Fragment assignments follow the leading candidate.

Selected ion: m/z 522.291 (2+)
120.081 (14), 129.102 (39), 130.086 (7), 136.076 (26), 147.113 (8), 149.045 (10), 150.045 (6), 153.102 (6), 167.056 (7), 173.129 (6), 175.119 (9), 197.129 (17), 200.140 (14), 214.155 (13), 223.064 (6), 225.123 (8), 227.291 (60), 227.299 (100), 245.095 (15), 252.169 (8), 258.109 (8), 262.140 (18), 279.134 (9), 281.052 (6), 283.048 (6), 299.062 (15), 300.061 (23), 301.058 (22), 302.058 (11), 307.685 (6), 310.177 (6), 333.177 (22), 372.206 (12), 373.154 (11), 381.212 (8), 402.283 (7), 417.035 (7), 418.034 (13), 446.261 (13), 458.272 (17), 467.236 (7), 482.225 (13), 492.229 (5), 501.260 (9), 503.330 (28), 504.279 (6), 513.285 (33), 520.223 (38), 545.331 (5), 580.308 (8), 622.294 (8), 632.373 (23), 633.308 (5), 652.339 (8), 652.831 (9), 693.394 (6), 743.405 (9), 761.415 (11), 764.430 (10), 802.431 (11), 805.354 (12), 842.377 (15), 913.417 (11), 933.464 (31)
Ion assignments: 262.14 is y2 | 333.18 is y3 | 446.26 is y4 | 545.33 is y5 | 802.43 is y7 | 225.12 is b2-NH3 | 482.23 is b4-NH3 | 580.31 is b5-H2O | 693.39 is b6-H2O | 764.43 is b7-H2O | 214.16 is a2 | 513.29 is precursor-H2O++
Top hit: QLEQVIAKD
ID confidence: confident, 99%
Modifications: none | Matched intensity: 17% | Backbone bonds with an ion: 5 of 8 | Order taken from the database: Q1-L2, E3-Q4, K8-D9

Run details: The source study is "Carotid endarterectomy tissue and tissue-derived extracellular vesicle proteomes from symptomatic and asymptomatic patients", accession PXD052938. Taxonomy: Homo sapiens. The protein sample was treated with trypsin for digestion. Acquired on Orbitrap Exploris 480 with HCD.